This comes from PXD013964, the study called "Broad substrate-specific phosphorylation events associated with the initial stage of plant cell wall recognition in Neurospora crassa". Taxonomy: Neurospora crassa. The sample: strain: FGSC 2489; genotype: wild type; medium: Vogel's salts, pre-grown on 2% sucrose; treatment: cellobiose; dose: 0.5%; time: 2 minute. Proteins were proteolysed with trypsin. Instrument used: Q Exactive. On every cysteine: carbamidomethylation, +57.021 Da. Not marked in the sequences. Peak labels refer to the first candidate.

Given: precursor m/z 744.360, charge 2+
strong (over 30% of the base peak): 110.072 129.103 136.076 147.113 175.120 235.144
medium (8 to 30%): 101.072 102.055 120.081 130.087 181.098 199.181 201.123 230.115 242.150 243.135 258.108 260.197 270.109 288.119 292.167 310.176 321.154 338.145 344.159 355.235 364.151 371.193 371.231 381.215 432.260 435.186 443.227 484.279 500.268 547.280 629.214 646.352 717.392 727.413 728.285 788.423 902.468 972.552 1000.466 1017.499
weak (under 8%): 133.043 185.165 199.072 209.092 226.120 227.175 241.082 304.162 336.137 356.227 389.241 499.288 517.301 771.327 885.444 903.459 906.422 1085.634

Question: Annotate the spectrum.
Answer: y(1) +R = 175.120, y(2) +E = 304.162, y(3) +K = 432.260, y(4) +D = 547.280, y(5) +V = 646.352, y(6) +A = 717.392, y(7) +A = 788.423, y(8) +N = 902.468, y(9) +D = 1017.499, b(2) +(-17.03)-QP = 209.092, b(7) = 771.327, y(8)-NH3 = 885.444, y(8)-NH3²⁺ = 443.227, y(9)-NH3 = 1000.466, a(2) = 181.098, a(3) = 344.159, int AAV = 242.150, imm Q = 101.072, imm E = 102.055, imm Y = 136.076

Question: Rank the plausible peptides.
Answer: (-17.03)-QPYVDNAAVDKER
Match confidence: high
Other contenders: none